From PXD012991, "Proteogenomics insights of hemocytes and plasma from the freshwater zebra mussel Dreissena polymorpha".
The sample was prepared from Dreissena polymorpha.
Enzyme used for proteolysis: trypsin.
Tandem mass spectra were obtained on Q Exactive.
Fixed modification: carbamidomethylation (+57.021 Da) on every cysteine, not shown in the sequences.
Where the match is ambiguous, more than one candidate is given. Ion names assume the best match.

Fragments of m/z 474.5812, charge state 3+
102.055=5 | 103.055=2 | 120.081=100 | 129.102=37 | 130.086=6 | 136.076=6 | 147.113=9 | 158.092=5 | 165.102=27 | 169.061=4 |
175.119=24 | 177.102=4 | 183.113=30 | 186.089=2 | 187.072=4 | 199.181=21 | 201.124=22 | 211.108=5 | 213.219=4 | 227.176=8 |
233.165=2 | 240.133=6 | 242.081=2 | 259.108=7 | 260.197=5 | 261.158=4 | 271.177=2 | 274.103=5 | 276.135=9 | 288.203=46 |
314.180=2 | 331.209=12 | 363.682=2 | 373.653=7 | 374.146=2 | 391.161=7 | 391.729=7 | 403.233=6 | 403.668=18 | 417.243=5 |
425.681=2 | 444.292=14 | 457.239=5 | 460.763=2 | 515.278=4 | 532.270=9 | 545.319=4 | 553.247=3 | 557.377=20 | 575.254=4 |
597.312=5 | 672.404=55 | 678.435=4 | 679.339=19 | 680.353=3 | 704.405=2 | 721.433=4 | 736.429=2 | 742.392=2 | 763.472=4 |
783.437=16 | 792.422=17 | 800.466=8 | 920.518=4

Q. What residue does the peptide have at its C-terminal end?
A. That is arginine (R).

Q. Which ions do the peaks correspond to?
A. 175.119 -> y1, 288.203 -> y2, 403.233 -> y3, 532.270 -> y4, 679.339 -> y5, 792.422 -> y6, 920.518 -> y7, 460.763 -> y7^2, 597.312 -> y10^2, 158.092 -> y1-NH3, 271.177 -> y2-NH3, 211.108 -> b2-H2O, 363.682 -> b7-NH3^2, 102.055 -> a1, 201.124 -> a2, 274.103 -> internal SGE, 120.081 -> imm(F)

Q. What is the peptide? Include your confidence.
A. EVSGEKLFEDLR, probability 0.99
Looks chimeric with: FQDLLGVR/2 at m/z 474.27, with 276.135 -> b2, 331.209 -> y3, 391.161 -> b3, 444.292 -> y4, 557.377 -> y5, 672.404 -> y6, 800.466 -> y7